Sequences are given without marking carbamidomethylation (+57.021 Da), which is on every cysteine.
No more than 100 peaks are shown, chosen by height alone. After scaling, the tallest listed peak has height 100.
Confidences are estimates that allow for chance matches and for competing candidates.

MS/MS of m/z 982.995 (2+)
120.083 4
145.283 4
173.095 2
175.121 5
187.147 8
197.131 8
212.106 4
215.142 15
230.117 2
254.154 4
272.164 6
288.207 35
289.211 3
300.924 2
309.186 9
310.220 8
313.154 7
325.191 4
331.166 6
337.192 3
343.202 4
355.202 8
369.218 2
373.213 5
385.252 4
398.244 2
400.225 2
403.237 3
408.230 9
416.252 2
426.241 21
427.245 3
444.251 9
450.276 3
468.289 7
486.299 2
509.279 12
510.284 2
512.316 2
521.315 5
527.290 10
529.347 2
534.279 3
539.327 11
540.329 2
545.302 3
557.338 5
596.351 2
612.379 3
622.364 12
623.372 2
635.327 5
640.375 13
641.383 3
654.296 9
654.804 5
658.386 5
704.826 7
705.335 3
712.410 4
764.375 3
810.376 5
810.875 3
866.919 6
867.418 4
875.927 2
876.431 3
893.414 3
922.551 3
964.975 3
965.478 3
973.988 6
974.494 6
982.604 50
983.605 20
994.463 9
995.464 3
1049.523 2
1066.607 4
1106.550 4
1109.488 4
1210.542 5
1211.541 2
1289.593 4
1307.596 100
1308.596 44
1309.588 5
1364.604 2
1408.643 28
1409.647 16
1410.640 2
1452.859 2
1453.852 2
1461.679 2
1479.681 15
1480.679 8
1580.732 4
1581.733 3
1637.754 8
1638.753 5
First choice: ITIGTATPTDTEETMDIR (confidence 99%)
PTMs: none | Molecular formula: C81H137N21O33S | Calculated mass: 1963.9408 Da | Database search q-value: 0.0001 | Protein: Cell shape-determining protein MreB (mbl, A0A1D2JY36) | Taxon: Brochothrix thermosphacta | Precursor neutral mass: 1963.975 Da
Peak labels:
m/z 173.095: TA internal
m/z 175.121: y1
m/z 187.147: a2
m/z 197.131: b2-H2O
m/z 212.106: GTA-H2O internal
m/z 215.142: b2
m/z 230.117: GTA internal
m/z 254.154: TIG-H2O internal
m/z 272.164: TIG internal
m/z 288.207: y2
m/z 289.211: y2 iso1
m/z 310.220: b3-H2O
m/z 331.166: GTAT internal
m/z 343.202: IGTA internal
m/z 373.213: TIGT internal
m/z 385.252: b4
m/z 403.237: y3
m/z 468.289: b5-H2O
m/z 486.299: b5
m/z 534.279: y4
m/z 539.327: b6-H2O
m/z 540.329: b6-H2O iso1
m/z 557.338: b6
m/z 635.327: y5
m/z 640.375: b7-H2O
m/z 641.383: b7-H2O iso1
m/z 654.296: y11^2
m/z 654.804: y11^2 iso1
m/z 658.386: b7
m/z 704.826: y12^2
m/z 705.335: y12^2 iso1
m/z 764.375: y6
m/z 810.376: y15-H2O^2
m/z 810.875: y15-H2O^2 iso1
m/z 866.919: y16-H2O^2
m/z 867.418: y16-H2O^2 iso1
m/z 875.927: y16^2
m/z 876.431: y16^2 iso1
m/z 893.414: y7
m/z 973.988: prec-H2O^2
m/z 974.494: prec-H2O^2 iso1
m/z 994.463: y8
m/z 995.464: y8 iso1
m/z 1109.488: y9
m/z 1210.542: y10
m/z 1211.541: y10 iso1
m/z 1289.593: y11-H2O
m/z 1307.596: y11
m/z 1308.596: y11 iso1
m/z 1408.643: y12
m/z 1409.647: y12 iso1
m/z 1410.640: y12 iso2
m/z 1461.679: y13-H2O
m/z 1479.681: y13
m/z 1480.679: y13 iso1
m/z 1580.732: y14
m/z 1581.733: y14 iso1
m/z 1637.754: y15
m/z 1638.753: y15 iso1

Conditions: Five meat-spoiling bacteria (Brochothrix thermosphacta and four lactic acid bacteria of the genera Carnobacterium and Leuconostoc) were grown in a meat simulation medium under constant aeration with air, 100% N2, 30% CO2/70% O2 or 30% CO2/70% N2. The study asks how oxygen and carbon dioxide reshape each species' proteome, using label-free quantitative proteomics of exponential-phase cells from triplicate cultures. Conditions of this sample: material: bacterial cells; medium: meat simulation medium; time: exponential growth phase. The proteins had been digested by trypsin. The fragmentation method was HCD, and the measurements were made on Q Exactive HF-X.